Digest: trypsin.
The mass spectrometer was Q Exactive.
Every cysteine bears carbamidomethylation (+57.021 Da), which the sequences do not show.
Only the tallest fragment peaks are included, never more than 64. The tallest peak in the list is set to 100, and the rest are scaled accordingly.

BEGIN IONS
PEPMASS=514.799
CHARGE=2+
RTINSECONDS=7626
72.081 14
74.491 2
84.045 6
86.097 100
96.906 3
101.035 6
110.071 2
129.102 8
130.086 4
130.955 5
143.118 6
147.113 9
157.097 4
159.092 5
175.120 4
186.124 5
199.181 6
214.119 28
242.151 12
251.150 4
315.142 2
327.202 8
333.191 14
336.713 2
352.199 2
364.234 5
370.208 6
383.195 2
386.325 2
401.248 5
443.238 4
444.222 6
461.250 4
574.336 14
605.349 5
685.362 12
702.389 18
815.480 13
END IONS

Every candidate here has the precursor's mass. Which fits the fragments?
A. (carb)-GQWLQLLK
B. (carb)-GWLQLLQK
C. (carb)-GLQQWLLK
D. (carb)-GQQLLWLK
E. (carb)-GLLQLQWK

Choice E ((carb)-GLLQLQWK).

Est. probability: 85%
Ion assignments:
86.097: imm L/I
214.119: b2
702.389: y5
333.191: y2
574.336: y4
815.480: y6
242.151: internal LQ
685.362: y5-NH3
147.113: y1
327.202: b3
129.102: y1-H2O
444.222: y3-NH3
84.045: imm Q-NH3
101.035: b1
370.208: internal QLQ
186.124: a2
159.092: imm W
461.250: y3
130.086: y1-NH3
443.238: y3-H2O